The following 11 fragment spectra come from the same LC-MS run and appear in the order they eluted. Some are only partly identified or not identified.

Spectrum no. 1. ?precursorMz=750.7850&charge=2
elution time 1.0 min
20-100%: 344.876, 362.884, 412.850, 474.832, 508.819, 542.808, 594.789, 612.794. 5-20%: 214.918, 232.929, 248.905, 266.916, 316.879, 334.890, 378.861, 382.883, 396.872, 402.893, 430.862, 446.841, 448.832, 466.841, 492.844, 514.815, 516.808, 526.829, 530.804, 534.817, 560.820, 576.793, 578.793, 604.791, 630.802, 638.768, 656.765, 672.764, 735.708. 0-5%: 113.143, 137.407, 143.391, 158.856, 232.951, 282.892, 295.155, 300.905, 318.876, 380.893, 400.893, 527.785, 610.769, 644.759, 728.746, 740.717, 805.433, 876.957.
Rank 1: not identified

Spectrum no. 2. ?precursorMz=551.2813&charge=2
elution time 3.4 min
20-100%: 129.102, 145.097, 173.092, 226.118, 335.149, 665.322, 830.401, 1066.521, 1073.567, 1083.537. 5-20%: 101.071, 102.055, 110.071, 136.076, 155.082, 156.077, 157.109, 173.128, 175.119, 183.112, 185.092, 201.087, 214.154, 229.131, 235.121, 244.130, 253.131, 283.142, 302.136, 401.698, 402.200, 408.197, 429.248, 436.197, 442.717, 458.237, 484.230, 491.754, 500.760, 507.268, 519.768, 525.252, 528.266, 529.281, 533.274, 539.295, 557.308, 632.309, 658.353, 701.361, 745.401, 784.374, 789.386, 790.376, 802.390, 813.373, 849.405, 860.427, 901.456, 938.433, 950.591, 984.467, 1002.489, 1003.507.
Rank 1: unidentified

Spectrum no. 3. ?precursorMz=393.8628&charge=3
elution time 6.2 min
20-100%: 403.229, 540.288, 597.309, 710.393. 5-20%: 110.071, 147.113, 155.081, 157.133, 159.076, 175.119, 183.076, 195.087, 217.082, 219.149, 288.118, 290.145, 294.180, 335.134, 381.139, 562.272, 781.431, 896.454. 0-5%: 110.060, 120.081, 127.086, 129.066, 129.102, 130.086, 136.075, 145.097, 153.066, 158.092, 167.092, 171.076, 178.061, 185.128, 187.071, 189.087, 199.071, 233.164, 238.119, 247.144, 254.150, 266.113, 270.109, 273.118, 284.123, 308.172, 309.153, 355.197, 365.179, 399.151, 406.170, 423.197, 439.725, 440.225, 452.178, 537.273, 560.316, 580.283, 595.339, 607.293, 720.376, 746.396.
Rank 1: no reliable match

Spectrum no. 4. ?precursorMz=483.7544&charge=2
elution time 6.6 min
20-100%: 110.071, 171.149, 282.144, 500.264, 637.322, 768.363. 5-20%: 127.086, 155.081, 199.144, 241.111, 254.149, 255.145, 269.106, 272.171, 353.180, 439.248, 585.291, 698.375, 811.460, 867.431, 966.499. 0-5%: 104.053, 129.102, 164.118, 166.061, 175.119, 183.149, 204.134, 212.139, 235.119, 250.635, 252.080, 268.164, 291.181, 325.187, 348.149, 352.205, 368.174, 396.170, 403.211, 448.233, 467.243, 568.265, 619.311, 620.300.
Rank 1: unidentified
Seems to contain ions of: GPLLHC[Carbamidomethyl]LR (2+), giving b(2) 155.081, y(1) 175.119, b(3) 268.164, y(3) 448.233, y(4) 585.291, y(5) 698.375, y(6) 811.460

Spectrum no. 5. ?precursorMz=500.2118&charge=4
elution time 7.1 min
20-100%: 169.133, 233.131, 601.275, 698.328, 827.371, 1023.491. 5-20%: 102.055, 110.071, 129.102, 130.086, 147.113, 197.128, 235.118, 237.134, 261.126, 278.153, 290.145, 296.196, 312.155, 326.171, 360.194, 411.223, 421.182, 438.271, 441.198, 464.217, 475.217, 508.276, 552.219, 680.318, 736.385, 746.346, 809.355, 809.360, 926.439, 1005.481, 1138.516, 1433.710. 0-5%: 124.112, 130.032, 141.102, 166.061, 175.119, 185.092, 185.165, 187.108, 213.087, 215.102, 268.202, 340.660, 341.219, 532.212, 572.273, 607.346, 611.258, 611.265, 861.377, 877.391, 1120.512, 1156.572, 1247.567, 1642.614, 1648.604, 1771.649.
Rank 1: not identified
Seems to contain ions of: M[Oxidation]IVDPVEPHGEMK (3+), giving y(1) 147.113, b(2) 261.126, y(2) 278.153, b(3) 360.194, y(4) 464.217, b(5) 572.273, y(5) 601.275, y(6) 698.328, y(7) 827.371, y(8) 926.439, y(9) 1023.491, y(10) 1138.516

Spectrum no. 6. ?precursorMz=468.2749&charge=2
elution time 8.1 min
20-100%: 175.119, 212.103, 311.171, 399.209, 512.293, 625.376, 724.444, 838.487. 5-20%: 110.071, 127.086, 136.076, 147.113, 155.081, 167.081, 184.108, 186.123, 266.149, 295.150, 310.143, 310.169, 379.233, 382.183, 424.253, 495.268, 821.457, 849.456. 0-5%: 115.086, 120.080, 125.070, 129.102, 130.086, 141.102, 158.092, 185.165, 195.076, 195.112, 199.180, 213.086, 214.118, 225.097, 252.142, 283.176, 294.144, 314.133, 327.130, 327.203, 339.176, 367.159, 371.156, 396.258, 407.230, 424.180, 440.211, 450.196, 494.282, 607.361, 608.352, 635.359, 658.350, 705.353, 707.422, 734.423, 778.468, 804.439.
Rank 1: not identified

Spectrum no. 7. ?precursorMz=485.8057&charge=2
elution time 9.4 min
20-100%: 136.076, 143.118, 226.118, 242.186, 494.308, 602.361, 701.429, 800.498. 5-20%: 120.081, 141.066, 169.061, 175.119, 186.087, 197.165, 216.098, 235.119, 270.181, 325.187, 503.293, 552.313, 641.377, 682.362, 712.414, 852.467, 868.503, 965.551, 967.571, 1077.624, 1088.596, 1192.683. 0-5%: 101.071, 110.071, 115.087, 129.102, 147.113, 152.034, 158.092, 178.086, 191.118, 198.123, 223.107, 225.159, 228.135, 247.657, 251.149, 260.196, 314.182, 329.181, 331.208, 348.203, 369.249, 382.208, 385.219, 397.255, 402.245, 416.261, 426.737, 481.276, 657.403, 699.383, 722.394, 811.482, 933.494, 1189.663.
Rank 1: AVVTLAAVAR
Confidence: less likely
Competing matches: none close
Peak annotations:
143.118,a(2)
158.092,y(1)-NH3
175.119,y(1)
242.186,a(3)
270.181,b(3)
416.261,y(4)
701.429,y(7)
800.498,y(8)

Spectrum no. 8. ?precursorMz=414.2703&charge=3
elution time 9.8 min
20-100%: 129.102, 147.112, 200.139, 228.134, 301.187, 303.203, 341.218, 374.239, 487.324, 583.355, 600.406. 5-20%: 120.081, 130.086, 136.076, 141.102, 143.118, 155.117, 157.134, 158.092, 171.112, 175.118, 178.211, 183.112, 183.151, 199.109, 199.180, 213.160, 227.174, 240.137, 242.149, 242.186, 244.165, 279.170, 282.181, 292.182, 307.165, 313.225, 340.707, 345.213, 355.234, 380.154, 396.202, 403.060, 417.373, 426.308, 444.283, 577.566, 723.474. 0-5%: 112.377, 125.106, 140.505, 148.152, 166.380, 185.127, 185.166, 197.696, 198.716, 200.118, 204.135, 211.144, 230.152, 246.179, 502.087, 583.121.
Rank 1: KKVGDLIQLVK
Confidence: about even
Competing matches: none close
Peak annotations:
129.102,b(2)++
130.086,y(1)-NH3
147.112,y(1)
244.165,y(4)++
246.179,y(2)
341.218,int(QLV)
355.234,int(LIQ)
487.324,y(4)
600.406,y(5)

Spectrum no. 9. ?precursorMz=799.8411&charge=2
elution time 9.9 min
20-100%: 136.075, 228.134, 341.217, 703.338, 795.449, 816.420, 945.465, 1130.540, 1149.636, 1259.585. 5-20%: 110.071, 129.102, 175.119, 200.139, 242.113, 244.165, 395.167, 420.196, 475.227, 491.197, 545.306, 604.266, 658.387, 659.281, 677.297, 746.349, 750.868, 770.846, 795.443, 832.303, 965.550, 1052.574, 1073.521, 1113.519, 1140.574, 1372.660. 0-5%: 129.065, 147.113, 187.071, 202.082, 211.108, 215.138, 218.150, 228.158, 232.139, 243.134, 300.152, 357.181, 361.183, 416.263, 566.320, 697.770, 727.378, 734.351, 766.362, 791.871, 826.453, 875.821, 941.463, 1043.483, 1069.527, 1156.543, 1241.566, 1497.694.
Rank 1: unassigned

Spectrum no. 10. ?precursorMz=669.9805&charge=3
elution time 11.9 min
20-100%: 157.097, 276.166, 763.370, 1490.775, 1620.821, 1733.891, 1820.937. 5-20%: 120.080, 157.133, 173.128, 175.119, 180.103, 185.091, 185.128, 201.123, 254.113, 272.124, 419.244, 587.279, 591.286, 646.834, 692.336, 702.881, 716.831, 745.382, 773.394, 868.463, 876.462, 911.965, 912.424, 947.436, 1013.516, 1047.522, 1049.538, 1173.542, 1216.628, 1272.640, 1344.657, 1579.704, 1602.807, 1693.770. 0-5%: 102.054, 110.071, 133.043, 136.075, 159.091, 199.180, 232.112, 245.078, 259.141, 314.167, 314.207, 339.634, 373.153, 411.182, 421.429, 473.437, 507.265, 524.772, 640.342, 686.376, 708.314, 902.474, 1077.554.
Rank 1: not identified

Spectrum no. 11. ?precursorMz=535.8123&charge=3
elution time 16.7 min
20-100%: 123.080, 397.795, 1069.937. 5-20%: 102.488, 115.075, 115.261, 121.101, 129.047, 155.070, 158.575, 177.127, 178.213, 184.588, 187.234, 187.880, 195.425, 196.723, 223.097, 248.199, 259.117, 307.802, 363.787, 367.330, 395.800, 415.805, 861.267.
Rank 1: none found

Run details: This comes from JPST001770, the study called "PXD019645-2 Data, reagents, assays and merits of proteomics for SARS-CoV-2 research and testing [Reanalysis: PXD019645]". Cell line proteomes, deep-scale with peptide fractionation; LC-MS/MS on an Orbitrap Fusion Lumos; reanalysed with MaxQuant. The enzyme used for digestion was trypsin. Recorded on Orbitrap Fusion Lumos.